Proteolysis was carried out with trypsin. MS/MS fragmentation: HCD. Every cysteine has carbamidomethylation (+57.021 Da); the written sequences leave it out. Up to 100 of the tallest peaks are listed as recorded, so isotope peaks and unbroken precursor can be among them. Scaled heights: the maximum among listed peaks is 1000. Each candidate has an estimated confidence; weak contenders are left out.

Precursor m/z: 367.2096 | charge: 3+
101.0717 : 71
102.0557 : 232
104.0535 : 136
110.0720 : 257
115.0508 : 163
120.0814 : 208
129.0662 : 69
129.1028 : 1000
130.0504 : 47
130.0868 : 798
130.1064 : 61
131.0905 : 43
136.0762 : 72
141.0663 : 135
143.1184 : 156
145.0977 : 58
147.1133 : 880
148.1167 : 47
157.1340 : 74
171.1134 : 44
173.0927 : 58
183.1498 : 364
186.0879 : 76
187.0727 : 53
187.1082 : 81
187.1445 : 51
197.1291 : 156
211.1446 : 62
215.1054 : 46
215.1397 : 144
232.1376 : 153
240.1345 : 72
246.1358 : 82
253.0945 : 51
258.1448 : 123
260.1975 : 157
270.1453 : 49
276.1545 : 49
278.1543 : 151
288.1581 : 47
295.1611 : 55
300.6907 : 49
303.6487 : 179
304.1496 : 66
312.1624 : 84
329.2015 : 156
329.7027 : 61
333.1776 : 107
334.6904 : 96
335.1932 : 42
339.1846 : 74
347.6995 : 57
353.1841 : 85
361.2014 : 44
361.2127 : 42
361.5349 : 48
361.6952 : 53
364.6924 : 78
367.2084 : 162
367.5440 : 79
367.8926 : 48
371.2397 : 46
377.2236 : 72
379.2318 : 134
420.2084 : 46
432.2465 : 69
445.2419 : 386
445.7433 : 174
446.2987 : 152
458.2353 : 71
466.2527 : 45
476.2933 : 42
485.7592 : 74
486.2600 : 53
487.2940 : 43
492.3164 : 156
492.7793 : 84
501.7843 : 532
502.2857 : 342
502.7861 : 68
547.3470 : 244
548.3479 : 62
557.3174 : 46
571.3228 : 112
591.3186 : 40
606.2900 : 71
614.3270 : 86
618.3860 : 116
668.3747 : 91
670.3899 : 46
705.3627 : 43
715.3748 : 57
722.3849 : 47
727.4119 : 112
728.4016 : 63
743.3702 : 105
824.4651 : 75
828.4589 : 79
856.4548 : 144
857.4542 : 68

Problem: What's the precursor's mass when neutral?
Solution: 1098.607 Da, found by subtracting 1.00728 from the m/z and multiplying the difference by 3.

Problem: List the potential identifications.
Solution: PLTRAEVGEK
How sure: 99%

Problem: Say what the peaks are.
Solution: 147.1133 y1, 276.1545 y2, 333.1776 y3, 432.2465 y4, 445.2419 y8^2, 501.7843 y9^2, 211.1446 b2, 668.3747 b6, 334.6904 b6^2, 824.4651 b8, 129.1028 y1-H2O, 130.0868 y1-NH3, 258.1448 y2-H2O, 492.7793 y9-H2O^2, 183.1498 a2, 361.5349 precursor-NH3^3, 367.2084 precursor^3, 371.2397 int. LTR, 458.2353 int. TRAE, 102.0557 immonium E, 130.1064 y1-H2O M+1, 131.0905 y1-NH3 M+1, 148.1167 y1 M+1, 335.1932 b6^2 M+1, 367.5440 precursor^3 M+1, 445.7433 y8^2 M+1, 502.2857 y9^2 M+1, 502.7861 y9^2 M+2

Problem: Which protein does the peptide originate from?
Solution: Lamina-associated polypeptide 2, isoforms beta/gamma (TMPO, P42167), residues 325 to 334.

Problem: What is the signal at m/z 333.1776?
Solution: The identity of the m/z 333.1776 peak is y3: the last 3 residues (GEK), charge 1+.

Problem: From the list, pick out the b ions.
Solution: b2, b6 and b8.